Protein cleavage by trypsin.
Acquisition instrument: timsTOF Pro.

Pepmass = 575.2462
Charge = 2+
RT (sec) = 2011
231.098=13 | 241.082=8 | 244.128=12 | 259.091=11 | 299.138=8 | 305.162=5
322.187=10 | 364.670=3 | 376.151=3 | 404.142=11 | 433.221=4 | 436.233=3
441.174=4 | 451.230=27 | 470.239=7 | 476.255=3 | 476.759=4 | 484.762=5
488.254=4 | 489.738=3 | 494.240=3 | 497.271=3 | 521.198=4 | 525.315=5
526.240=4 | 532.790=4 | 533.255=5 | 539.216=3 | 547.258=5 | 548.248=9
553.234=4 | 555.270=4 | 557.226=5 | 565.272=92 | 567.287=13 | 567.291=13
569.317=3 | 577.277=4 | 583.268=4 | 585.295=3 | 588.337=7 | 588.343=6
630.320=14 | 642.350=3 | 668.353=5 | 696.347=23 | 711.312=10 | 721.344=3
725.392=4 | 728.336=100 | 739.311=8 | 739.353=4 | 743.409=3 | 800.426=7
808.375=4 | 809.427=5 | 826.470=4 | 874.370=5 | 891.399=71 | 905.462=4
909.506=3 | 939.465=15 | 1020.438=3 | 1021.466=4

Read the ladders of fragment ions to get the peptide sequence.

In neutral form, the 2+ precursor at m/z 575.2462 has a mass of 1148.478 Da.

The y ladder begins at 19.018 (water plus a proton) and is read from the C-terminus:
y2 322.187: +303.169 = a gap, perhaps F + R
y3 451.230: +129.043 = E
y4 565.272: +114.042 = N
y5 728.336: +163.064 = Y
y6 891.399: +163.063 = Y
y7 1020.438: +129.039 = E
MH+ exceeds the last y ion by 129.05, corresponding to E

The steps fix EEYYNE<303.169>, where a mass stands for residues that they leave open.

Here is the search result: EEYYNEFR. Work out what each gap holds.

Gap 303.169 -> FR (303.170)
Total: 1148.477 Da calculated, 1148.478 Da from the precursor.

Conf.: 0.99
Interpreted peaks: {"231.098": "a2+", "241.082": "b2-H2O+", "259.091": "b2+", "305.162": "y2-NH3+", "322.187": "y2+", "364.670": "y5++", "404.142": "b3-H2O+", "433.221": "y3-H2O+", "441.174": "int(YYN)", "451.230": "y3+", "547.258": "y4-H2O+", "548.248": "y4-NH3+", "565.272": "y4+", "711.312": "y5-NH3+", "728.336": "y5+", "874.370": "y6-NH3+", "891.399": "y6+", "1020.438": "y7+"}